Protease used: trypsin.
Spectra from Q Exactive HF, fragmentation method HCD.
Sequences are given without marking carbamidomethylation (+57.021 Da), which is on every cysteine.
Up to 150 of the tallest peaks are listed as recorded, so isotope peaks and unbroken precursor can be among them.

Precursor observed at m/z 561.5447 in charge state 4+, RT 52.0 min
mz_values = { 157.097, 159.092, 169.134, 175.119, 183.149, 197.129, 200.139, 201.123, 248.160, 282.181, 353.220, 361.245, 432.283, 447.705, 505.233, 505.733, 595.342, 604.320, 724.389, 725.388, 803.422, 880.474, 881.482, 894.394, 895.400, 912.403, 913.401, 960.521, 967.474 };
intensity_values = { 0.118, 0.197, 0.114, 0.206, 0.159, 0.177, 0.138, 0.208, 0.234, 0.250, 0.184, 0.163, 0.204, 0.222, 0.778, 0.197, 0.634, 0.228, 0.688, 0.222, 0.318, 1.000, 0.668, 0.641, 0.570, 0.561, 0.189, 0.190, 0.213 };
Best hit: LSDHDTGVSPLAAVGVEYALTK (confidence 0.90)
Calculated mass: 2242.1481 Da | Explained intensity: 80% | Backbone bonds with an ion: 9 of 21 | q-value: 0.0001
Assignments:
  157.097 internal GV
  201.123 b2
  248.160 y2
  282.181 internal PLA
  353.220 internal PLAA
  361.245 y3
  432.283 y4
  447.705 b9-18^2+
  505.233 b10^2+
  505.733 b10^2+ iso1
  595.342 y5
  724.389 y6
  725.388 y6 iso1
  880.474 y8
  881.482 y8 iso1
  894.394 b9-18
  895.400 b9-18 iso1
  912.403 b9
  913.401 b9 iso1